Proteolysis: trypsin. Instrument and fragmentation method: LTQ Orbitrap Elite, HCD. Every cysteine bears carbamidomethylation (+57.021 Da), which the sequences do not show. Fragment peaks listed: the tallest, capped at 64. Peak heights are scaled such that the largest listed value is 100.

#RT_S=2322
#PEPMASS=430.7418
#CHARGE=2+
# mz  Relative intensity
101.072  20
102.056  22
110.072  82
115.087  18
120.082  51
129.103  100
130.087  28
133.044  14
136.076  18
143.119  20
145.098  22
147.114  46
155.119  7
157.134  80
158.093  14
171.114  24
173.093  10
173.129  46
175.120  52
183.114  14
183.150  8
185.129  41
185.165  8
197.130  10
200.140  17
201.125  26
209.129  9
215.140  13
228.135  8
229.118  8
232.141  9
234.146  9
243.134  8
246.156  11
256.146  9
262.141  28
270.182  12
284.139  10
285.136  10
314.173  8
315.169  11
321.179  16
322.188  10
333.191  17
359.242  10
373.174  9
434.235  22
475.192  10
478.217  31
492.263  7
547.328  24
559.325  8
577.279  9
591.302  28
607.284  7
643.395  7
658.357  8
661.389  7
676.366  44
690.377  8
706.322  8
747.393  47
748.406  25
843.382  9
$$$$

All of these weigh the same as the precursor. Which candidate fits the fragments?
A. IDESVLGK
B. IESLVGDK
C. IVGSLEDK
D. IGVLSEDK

D fits best. Matches among the b and y ions: 3 for A, 4 for B, 5 for C and 8 for D.

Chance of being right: 0.99
Annotated peaks:
102.056 Imm-E
129.103 y1-H2O
130.087 y1-NH3
143.119 a2
147.114 y1
171.114 b2
262.141 y2
270.182 b3
373.174 y3-H2O
478.217 y4
591.302 y5
690.377 y6
747.393 y7